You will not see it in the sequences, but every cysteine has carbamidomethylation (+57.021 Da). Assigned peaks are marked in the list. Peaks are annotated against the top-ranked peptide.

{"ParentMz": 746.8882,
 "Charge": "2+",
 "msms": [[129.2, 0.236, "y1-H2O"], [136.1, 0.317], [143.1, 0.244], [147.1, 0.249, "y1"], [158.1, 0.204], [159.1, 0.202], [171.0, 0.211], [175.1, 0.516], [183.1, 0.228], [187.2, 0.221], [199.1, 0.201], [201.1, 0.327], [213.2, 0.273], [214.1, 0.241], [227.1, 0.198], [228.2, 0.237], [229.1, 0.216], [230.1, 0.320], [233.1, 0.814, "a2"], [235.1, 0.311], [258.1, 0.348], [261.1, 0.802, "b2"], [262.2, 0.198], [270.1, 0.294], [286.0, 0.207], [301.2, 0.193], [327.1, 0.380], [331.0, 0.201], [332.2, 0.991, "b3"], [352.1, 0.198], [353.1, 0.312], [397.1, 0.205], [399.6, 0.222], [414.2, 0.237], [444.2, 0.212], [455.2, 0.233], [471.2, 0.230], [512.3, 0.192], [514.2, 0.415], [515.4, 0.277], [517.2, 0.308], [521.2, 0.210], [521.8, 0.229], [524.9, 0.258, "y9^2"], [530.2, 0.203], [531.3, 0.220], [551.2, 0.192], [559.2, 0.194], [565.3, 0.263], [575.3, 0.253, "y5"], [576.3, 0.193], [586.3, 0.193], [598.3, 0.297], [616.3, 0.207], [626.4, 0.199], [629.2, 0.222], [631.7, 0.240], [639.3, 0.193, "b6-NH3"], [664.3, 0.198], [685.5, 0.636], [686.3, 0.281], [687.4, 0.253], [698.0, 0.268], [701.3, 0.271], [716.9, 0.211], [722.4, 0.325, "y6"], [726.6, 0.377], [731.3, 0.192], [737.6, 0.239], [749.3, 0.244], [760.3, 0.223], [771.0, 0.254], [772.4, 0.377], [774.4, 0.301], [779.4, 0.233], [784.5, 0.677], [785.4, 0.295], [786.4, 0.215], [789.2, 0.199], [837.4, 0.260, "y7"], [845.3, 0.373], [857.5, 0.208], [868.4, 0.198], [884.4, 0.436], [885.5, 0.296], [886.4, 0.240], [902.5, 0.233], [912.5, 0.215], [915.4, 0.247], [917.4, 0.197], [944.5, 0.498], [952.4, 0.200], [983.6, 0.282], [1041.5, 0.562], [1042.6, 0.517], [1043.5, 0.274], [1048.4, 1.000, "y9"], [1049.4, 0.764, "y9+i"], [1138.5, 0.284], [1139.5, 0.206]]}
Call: FLAIPNDFGIEEK (very high, 99%)
Share of listed intensity explained: 21%
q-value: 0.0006
Protein: Uncharacterized protein (Tery_4246, Q10WX8)
Position in protein: 19-31
Residues whose order the peaks leave open: F1-L2, P5-N6, G9-E12

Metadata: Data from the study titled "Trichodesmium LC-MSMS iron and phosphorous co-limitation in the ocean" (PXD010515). The sample derives from Trichodesmium erythraeum IMS101. Sample conditions: strain: IMS101. The digesting enzyme was trypsin. Data acquired on Orbitrap Fusion. Low-resolution MS/MS; allow 0.5 m/z on fragment masses.